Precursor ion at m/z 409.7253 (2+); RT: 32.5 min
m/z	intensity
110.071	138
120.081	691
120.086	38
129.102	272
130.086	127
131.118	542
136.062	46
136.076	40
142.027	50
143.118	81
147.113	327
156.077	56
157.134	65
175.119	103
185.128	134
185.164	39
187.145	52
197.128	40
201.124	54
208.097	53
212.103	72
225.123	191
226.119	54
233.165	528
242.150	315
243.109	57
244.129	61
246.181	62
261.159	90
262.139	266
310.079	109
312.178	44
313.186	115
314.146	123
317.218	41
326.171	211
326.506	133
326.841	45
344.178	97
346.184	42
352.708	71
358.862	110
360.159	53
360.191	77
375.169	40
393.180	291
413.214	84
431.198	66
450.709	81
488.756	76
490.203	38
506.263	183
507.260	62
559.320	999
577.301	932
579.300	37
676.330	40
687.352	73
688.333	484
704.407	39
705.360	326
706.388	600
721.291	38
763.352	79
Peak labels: 147.113 -> y1, 262.139 -> y2, 393.180 -> y3, 506.263 -> y4, 577.301 -> y5, 705.360 -> y6, 242.150 -> b2, 313.186 -> b3, 129.102 -> y1-H2O, 130.086 -> y1-NH3, 244.129 -> y2-H2O, 375.169 -> y3-H2O, 687.352 -> y6-H2O, 688.333 -> y6-NH3, 344.178 -> y6-H2O++, 225.123 -> b2-NH3, 360.159 -> LMD internal, 431.198 -> ALMD internal
Best hit: LQALMDK
P(correct): 0.99
Competing matches: none found
Calculated mass: 817.4368 Da
Matched intensity: 40%
Cleavages seen: 6 of 6
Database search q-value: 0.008
From protein: MvaT DNA-binding domain-containing protein (PA2667, Q9I0H1)
Protein positions: 40-46
Taxon: Pseudomonas aeruginosa

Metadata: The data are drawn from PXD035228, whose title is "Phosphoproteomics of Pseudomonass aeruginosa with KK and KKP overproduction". The sample was prepared from Pseudomonas aeruginosa PAO1. The sample: strain: PAO1; genotype: overexpression of pfkA-pfkB-pfpC (KKP) from pHERD20T; treatment: L-arabinose induction; medium: LB with ampicillin. The proteins were cleaved with trypsin. MS2 spectra: HCD, acquired on Q Exactive HF.